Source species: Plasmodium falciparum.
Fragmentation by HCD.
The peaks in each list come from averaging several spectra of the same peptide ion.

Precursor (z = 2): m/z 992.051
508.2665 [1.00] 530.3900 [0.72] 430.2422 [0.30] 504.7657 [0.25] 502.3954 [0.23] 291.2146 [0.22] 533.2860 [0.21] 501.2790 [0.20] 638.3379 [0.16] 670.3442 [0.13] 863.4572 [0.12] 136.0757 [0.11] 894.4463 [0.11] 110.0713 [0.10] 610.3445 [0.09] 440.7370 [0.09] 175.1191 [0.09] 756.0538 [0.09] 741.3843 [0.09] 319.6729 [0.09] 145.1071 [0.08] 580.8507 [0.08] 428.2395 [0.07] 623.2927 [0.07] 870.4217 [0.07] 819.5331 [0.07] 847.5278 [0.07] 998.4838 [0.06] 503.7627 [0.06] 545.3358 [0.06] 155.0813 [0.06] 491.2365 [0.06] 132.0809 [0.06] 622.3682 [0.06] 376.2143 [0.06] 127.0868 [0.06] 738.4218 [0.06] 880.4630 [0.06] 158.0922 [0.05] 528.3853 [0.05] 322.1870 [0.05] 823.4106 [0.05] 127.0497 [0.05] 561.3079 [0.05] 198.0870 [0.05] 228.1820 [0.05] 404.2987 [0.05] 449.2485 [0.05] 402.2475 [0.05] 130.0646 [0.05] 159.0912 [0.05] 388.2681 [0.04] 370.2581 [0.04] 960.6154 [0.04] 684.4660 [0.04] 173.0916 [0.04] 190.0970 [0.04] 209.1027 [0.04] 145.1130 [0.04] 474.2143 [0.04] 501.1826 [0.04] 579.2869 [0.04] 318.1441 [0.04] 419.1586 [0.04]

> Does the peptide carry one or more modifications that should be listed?
Yes. Modification list: an iTRAQ 4-plex tag on the N-terminus and an iTRAQ 4-plex tag on K2.

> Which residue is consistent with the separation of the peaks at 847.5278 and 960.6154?
Peak-to-peak difference 113.0876; matches leucine or isoleucine (L/I), residue mass 113.0841.

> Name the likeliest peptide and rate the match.
  (itraq4)-LK(itraq4)PGYLEATVDWFR	0.99

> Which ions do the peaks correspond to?
508.27 y3, 530.39 b2, 502.40 a2, 863.46 y13²⁺, 136.08 Imm-Y, 894.45 y7, 175.12 y1, 145.11 tag ion, 580.85 b8²⁺, 623.29 y4, 819.53 a5, 847.53 b5, 545.34 b7²⁺, 155.08 int. PG, 491.24 y3-NH3, 622.37 b9-H2O²⁺, 127.09 int. PG-CO, 738.42 b11²⁺, 158.09 y1-NH3, 322.19 y2, 823.41 y6, 159.09 Imm-W, 370.26 int. K(itraq4)P, 960.62 b6, 684.47 b4, 173.09 int. AT, 318.14 int. PGY

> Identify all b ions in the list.
b2, b4, b5, b6, b7, b8 and b11.

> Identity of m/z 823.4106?
For m/z 823.4106, the assignment is y6: the last 6 residues (TVDWFR), charge 1+.

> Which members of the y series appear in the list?
y1, y2, y3, y4, y6, y7 and y13.